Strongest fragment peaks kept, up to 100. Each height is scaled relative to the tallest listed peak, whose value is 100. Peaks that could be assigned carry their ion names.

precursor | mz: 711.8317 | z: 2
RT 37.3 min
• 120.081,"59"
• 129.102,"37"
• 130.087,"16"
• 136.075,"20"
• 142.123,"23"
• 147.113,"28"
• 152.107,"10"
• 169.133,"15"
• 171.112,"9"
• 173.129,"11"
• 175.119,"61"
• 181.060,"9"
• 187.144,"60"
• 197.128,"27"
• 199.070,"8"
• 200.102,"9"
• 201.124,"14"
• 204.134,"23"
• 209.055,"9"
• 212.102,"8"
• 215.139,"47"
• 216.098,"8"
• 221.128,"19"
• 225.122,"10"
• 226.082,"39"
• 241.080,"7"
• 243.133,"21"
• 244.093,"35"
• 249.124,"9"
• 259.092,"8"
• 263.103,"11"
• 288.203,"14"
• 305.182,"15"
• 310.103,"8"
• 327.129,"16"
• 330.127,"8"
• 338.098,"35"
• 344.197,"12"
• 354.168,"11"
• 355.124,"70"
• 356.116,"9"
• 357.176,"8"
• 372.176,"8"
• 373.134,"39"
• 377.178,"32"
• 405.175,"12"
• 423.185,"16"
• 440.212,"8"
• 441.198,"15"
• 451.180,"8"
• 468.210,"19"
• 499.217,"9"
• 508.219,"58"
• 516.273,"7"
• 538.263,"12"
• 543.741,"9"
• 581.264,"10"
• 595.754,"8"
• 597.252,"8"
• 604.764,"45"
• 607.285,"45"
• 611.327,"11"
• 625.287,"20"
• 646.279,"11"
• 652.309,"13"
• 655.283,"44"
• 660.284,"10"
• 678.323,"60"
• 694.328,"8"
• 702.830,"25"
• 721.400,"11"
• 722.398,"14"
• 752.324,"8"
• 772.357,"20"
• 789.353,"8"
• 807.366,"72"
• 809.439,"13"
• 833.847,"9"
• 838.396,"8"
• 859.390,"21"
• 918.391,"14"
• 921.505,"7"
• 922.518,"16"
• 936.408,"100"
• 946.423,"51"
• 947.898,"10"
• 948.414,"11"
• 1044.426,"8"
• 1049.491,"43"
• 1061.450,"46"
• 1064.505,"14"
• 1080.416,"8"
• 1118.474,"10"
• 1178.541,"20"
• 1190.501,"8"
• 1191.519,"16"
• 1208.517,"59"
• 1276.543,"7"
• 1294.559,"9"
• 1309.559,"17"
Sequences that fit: unassigned
Neutral mass: 1421.649 Da

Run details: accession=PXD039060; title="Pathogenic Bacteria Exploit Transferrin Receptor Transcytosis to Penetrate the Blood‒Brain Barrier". The sample originates from Homo sapiens. Conditions of this sample: strain: HBMEC (human brain microvascular endothelial cells). Enzymatic digestion was performed using trypsin. Which instrument and fragmentation? Q Exactive HF and HCD.